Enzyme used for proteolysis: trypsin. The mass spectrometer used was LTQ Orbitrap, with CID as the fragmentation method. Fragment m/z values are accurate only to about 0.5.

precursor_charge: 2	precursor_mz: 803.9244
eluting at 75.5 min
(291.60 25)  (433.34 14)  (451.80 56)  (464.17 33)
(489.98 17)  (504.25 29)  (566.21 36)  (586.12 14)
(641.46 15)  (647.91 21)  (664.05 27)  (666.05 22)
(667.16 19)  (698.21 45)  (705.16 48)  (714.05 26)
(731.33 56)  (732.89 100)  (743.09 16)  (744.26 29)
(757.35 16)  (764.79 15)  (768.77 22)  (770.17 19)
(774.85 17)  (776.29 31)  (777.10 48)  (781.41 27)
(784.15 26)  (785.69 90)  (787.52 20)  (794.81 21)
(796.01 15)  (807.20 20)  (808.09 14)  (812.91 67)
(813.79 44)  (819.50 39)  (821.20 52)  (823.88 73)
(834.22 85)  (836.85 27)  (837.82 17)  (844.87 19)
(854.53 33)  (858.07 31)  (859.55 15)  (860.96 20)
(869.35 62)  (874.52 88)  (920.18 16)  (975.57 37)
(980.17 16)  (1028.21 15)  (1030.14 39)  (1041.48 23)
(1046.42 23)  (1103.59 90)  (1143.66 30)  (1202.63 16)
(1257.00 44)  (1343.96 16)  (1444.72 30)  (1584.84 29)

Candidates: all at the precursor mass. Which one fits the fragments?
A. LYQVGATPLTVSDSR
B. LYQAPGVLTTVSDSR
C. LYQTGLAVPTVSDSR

A

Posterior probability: 0.99
Matched peaks:
ion	m/z
y(11)	1103.59
y(8)	874.52
y(9)	975.57
y(4)	464.17
b(11)	1143.66
b(4)	504.25
y(10)	1046.42
y(13)(2+)	666.05
p-H2O(2+)	794.81
y(12)	1202.63